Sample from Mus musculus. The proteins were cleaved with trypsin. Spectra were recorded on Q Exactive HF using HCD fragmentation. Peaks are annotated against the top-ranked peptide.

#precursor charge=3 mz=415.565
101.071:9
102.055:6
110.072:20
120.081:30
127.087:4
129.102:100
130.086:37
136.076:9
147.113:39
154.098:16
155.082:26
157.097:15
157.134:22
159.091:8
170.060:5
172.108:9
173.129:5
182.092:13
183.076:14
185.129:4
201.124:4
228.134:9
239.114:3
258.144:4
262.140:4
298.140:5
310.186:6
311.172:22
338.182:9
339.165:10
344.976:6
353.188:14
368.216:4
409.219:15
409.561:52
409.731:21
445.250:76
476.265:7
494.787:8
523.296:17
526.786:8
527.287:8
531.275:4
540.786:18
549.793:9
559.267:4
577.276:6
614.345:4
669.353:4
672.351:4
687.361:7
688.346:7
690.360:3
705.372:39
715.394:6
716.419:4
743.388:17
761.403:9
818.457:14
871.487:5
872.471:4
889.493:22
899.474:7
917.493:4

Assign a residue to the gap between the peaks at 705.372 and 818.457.
The gap is 113.085, which matches leucine or isoleucine (L/I), residue mass 113.084.

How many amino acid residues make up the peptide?
The peptide has 12 residues.

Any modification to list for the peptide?
No, none to report.

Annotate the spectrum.
101.071 (a1); 102.055 (immonium E); 129.102 (y1-H2O); 130.086 (y1-NH3); 147.113 (y1); 157.097 (internal-GV); 157.134 (internal-AI-CO); 172.108 (a2); 182.092 (b2-H2O); 183.076 (b2-NH3); 185.129 (internal-AI); 228.134 (internal-AGV); 239.114 (b3-H2O); 258.144 (y2-H2O); 338.182 (b4-H2O); 339.165 (b4-NH3); 353.188 (y6 2+); 368.216 (b8-H2O 2+); 409.219 (b5-H2O); 409.561 (parent-H2O 3+); 409.731 (y7 2+); 445.250 (y8 2+); 476.265 (b10-H2O 2+); 494.787 (y9 2+); 523.296 (y10 2+); 540.786 (b11-H2O 2+); 549.793 (b11 2+); 687.361 (y6-H2O); 688.346 (y6-NH3); 705.372 (y6); 818.457 (y7); 871.487 (y8-H2O); 872.471 (y8-NH3); 889.493 (y8)

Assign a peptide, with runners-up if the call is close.
QAGVAIGRLCEK (high, 99%)

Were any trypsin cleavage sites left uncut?
Cleavage did not occur after R8; the total is 1.

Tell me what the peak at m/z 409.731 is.
At m/z 409.731: y7 2+, corresponding to the last 7 residues (IGRLCEK), charge 2+.